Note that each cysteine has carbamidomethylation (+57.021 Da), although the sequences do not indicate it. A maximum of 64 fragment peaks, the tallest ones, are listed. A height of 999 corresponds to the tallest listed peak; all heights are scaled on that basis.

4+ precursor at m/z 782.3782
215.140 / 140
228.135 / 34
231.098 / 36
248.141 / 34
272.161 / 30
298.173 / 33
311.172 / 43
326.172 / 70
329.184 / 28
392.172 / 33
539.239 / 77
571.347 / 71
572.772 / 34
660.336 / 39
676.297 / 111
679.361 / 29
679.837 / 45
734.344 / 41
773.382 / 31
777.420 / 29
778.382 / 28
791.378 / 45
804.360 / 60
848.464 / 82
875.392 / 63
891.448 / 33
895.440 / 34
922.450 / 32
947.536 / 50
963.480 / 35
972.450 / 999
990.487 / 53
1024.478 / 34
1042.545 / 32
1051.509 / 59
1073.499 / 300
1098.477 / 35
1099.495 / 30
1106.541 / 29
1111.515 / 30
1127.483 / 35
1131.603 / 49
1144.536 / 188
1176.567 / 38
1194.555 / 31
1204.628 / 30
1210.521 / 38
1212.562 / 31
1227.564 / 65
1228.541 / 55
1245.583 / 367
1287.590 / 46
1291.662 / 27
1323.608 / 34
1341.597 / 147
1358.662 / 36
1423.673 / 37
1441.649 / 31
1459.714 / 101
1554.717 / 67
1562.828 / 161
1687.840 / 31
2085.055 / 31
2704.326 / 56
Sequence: ITELDWHESTEVGGLTLTATPAQHFCGR
Posterior probability: 99%
Modifications: only the fixed ones
Chemical formula: C136H208N38O45S
Calculated monoisotopic mass: 3125.4876 Da
Matched intensity: 67%
Cleavages seen: 18 of 27
Organism: Streptomyces rimosus
Measured neutral mass: 3125.484 Da
Peak annotations:
392.172,y3 +CGR
539.239,y4 +F
676.297,y5 +H
804.360,y6 +Q
875.392,y7 +A
972.450,y8 +P
1073.499,y9 +T
1144.536,y10 +A
572.772,y10(2+)
1245.583,y11 +T
1358.662,y12 +L
679.837,y12(2+)
1459.714,y13 +T
215.140,b2 +IT
895.440,b7
1024.478,b8 +E
1111.515,b9 +S
1212.562,b10 +T
1341.597,b11 +E
1554.717,b14 +VGG
1227.564,y11-H2O
1176.567,y22-NH3(2+)
326.172,b3-H2O
1194.555,b10-H2O
228.135,int(GGL)
231.098,int(TE)
272.161,int(GLT)
329.184,int(GGLT)

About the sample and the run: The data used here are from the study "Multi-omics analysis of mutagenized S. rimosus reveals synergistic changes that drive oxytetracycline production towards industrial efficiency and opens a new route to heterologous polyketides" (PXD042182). The specimen is from Streptomyces rimosus subsp. rimosus. Recorded for this sample: material: cells. Cleavage enzyme: trypsin. The experiment used Q Exactive HF as its mass spectrometer. Fragments with a clear isotope pattern were recalculated as singly charged ions.